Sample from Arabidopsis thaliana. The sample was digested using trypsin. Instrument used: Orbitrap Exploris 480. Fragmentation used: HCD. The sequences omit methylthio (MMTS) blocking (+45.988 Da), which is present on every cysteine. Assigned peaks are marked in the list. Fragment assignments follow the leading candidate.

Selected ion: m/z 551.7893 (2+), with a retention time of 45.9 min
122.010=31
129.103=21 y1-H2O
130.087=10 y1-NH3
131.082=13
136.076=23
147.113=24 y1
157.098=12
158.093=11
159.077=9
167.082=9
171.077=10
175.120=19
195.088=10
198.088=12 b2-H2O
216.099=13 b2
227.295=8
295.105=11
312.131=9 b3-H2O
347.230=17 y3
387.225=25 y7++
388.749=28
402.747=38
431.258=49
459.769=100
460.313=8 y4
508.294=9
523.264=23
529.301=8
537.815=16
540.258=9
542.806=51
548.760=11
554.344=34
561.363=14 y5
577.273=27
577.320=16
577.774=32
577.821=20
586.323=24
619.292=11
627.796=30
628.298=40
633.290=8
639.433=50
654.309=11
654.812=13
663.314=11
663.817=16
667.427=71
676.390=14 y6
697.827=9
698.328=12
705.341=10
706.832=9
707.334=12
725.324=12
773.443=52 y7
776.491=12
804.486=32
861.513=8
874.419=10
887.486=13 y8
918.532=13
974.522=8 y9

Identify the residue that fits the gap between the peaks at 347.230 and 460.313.
The gap comes to 113.083. The residue that fits is leucine or isoleucine (L/I), residue mass 113.084.

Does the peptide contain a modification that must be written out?
No, none.

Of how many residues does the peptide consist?
It has 10 residues.

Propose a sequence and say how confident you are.
QSNPDTLSLK - almost certain

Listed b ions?
b2.

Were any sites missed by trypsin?
Zero.

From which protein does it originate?
TOG domain-containing protein (AN1_LOCUS22780, A0A654G2K9), residues 51 to 60.

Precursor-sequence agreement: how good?
The deviation from the calculated m/z of 551.7906 is -2.3 ppm.